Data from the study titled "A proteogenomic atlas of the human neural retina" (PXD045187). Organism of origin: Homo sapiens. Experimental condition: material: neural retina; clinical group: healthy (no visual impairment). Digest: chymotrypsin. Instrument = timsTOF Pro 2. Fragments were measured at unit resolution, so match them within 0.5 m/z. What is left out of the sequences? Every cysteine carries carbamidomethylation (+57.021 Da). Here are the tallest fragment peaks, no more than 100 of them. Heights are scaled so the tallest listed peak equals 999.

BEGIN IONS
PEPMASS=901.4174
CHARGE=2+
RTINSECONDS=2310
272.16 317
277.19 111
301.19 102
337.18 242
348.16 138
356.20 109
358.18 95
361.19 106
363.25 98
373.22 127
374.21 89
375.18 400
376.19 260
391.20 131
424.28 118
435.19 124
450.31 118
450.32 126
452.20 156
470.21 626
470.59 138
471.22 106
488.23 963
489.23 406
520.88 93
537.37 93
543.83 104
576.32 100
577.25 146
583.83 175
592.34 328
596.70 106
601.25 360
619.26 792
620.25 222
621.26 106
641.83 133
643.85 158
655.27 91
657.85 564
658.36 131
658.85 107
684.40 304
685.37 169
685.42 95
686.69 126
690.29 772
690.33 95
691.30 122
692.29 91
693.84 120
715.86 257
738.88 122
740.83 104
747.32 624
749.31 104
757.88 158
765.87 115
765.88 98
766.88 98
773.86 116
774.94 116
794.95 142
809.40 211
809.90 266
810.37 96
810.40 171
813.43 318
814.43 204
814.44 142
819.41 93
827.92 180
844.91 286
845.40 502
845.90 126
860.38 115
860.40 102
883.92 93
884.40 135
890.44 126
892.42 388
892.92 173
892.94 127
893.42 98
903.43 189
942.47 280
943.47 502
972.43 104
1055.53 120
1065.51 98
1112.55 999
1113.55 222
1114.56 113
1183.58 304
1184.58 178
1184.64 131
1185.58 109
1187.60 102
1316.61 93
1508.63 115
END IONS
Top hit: (ac)-AASTDMAGLEESFRKF
Probability correct: 90%
PTMs: acetylation on the N-terminus
Precursor error: -8.3 ppm
Cleavages seen: 13 of 15
From protein: Tubulin polymerization-promoting protein family member 3 (TPPP3, Q9BW30)
Protein's organism: Homo sapiens
Residues the ladder does not order: S12-F13, K15-F16
Matched peaks:
- b3+, 272.16
- y2-NH3+, 277.19
- b4+, 373.22
- y3+, 450.32
- b5-H2O+, 470.21
- b5+, 488.23
- b5+ 13C, 489.23
- y10++, 592.34
- b6-H2O+, 601.25
- b6+, 619.26
- b6+ 13C, 620.25
- y11++, 657.85
- y5+, 684.40
- y5+ 13C, 685.37
- b7+, 690.29
- b8+, 747.32
- y13++, 765.87
- y14++, 809.40
- y6+, 813.43
- y6+ 13C, 814.43
- y15++, 845.40
- b9+, 860.38
- precursor-H2O++, 892.42
- y7+, 942.47
- y8+, 1055.53
- y9+, 1112.55
- y9+ 13C, 1113.55
- y10+, 1183.58
- y10+ 13C, 1184.58
- b12-H2O+, 1187.60
- b14+, 1508.63